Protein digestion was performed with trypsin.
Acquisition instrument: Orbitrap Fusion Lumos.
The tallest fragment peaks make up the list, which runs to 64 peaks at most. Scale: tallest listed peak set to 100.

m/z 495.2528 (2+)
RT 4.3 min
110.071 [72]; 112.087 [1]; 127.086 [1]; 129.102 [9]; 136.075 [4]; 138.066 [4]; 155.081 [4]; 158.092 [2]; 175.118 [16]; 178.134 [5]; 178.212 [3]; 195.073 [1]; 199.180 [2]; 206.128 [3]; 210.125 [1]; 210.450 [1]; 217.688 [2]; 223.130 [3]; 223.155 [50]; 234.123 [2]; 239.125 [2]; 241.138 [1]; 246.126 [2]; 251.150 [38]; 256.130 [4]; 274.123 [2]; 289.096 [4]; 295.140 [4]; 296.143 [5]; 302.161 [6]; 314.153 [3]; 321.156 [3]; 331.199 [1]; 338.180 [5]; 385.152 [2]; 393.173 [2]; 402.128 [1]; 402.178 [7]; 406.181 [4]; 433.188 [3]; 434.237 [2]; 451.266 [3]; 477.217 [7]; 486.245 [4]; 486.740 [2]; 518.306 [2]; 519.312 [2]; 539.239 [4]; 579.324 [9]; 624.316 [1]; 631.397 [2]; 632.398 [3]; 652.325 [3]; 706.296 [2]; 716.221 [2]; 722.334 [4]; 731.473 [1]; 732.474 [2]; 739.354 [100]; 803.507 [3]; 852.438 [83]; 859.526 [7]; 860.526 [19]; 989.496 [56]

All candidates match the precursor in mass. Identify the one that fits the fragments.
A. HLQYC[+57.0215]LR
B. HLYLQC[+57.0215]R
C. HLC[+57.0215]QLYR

Chosen: C (HLC[+57.0215]QLYR).

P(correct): 0.99
Peak identities: {"175.118": "y1", "338.180": "y2", "451.266": "y3", "579.324": "y4", "739.354": "y5", "852.438": "y6", "251.150": "b2", "539.239": "b4", "652.325": "b5", "158.092": "y1-NH3", "321.156": "y2-NH3", "434.237": "y3-NH3", "722.334": "y5-NH3", "393.173": "b3-H2O", "223.155": "a2", "486.245": "precursor-H2O^2", "486.740": "precursor-NH3^2", "989.496": "precursor", "246.126": "int(LC[+57.0215]-CO)", "274.123": "int(LC[+57.0215])", "289.096": "int(C[+57.0215]Q)", "402.178": "int(LC[+57.0215]Q)", "110.071": "immonium H", "112.087": "immonium R-NH3", "136.075": "immonium Y"}